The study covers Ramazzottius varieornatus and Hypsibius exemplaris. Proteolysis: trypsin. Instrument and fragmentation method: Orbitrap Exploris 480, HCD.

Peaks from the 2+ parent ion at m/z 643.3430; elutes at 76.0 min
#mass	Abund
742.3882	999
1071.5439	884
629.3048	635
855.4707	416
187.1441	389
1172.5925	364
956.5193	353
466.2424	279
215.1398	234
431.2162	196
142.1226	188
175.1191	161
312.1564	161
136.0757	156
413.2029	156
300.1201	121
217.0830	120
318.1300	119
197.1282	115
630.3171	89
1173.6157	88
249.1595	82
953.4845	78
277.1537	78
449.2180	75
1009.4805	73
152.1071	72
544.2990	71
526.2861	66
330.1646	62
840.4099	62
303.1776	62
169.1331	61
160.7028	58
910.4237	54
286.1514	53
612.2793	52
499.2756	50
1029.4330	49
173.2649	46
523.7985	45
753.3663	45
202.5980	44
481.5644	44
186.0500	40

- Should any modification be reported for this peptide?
  No reportable modification.

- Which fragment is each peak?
    175.1191 y(1) +R
  303.1776 y(2) +Q
  466.2424 y(3) +Y
  629.3048 y(4) +Y
  742.3882 y(5) +L
  855.4707 y(6) +L
  956.5193 y(7) +T
  1071.5439 y(8) +D
  1172.5925 y(9) +T
  215.1398 b(2) +LT
  330.1646 b(3) +D
  431.2162 b(4) +T
  544.2990 b(5) +L
  286.1514 y(2)-NH3
  449.2180 y(3)-NH3
  612.2793 y(4)-NH3
  197.1282 b(2)-H2O
  312.1564 b(3)-H2O
  413.2029 b(4)-H2O
  526.2861 b(5)-H2O
  187.1441 a(2)
  217.0830 TD internal
  249.1595 LY-CO internal
  277.1537 LY internal
  300.1201 TDT-H2O internal
  318.1300 TDT internal
  136.0757 imm. Y

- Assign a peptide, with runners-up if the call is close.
  LTDTLLYYQR
Certainty: confident

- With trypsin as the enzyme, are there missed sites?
  No site was missed.